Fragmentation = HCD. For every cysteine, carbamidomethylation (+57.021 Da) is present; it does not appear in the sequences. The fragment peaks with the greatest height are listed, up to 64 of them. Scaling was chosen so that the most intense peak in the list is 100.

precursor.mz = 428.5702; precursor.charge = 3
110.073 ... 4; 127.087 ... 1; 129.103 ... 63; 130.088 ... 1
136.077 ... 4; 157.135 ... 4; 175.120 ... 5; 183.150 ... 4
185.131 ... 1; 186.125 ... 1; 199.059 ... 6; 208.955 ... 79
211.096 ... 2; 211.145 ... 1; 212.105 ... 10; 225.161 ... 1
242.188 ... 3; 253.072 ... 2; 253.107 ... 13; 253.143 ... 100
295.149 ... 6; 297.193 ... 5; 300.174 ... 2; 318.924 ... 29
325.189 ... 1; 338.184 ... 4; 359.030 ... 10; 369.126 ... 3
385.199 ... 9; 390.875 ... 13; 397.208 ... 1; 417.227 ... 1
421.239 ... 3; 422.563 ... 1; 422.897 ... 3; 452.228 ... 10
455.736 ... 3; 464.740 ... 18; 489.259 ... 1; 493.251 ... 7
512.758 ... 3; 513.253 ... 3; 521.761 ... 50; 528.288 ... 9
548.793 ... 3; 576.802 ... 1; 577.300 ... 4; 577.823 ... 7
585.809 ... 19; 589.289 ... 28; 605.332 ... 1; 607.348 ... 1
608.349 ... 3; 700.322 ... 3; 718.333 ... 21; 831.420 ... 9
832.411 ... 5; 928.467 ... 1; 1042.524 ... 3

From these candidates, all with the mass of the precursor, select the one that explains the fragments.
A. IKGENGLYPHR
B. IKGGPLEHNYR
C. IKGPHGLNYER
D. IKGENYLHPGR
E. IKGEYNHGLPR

B
Ion matches (b and y): 6 for A, 14 for B, 6 for C, 6 for D and 6 for E.

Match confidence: 99%
Fragment ions: H immonium at 110.073; Y immonium at 136.077; y1 at 175.120; int GGP at 212.105; b2-NH3 at 225.161; b2 at 242.188; y4 2+ at 295.149; int GGPL at 325.189; y2 at 338.184; y10 3+ at 390.875; p-H2O 3+ at 422.563; p-NH3 3+ at 422.897; y3 at 452.228; y7-H2O 2+ at 455.736; y7 2+ at 464.740; y8 2+ at 493.251; y9-H2O 2+ at 512.758; y9-NH3 2+ at 513.253; y9 2+ at 521.761; y10-H2O 2+ at 576.802; y10-NH3 2+ at 577.300; y10 2+ at 585.809; y4 at 589.289; y5-H2O at 700.322; y5 at 718.333; y6 at 831.420; y7 at 928.467; y9 at 1042.524